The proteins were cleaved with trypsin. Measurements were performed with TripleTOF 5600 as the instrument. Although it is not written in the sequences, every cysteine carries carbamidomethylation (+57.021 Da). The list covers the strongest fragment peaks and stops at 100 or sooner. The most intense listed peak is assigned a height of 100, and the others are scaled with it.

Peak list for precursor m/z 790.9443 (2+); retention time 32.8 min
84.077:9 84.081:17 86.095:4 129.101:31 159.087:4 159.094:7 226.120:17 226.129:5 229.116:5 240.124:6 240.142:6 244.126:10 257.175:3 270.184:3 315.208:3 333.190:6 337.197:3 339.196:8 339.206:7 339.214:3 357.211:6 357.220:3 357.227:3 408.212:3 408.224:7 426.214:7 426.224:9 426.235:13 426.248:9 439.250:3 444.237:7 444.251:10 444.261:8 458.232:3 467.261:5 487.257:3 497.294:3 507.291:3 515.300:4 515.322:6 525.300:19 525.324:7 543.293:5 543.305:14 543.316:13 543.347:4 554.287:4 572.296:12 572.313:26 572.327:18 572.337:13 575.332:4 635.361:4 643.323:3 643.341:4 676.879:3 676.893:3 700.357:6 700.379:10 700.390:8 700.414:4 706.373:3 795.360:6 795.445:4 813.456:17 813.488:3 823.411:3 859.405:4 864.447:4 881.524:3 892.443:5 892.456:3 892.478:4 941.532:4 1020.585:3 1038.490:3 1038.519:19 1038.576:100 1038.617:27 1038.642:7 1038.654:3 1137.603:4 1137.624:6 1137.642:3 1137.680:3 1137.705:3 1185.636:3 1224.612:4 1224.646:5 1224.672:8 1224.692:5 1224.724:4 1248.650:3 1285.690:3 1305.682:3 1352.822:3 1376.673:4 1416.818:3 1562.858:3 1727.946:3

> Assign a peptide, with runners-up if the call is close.
LDKSVPQIGAPAAWK
Chance of being right: 99%

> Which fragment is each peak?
[(333.19, "y2+"), (572.31, "y5+"), (700.38, "y7+"), (813.46, "y8+"), (941.53, "y9+"), (1038.58, "y10+"), (1137.64, "y11+"), (1224.67, "y12+"), (676.89, "y13++"), (229.12, "b2+"), (357.21, "b3+"), (444.25, "b4+"), (543.32, "b5+"), (881.52, "b8+"), (129.10, "y1-H2O+"), (458.23, "y4-NH3+"), (339.21, "b3-H2O+"), (426.24, "b4-H2O+"), (525.30, "b5-H2O+"), (515.32, "a5+"), (226.12, "int(GAP)"), (426.21, "int(PAAW)"), (467.26, "int(PQIGA)"), (84.08, "K-NH3 immonium"), (86.10, "L/I immonium"), (159.09, "W immonium")]

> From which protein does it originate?
Peptidase S8 and S53, subtilisin, kexin, sedolisin (SGL43_05262, A0ABM9H3L1), residues 212 to 226.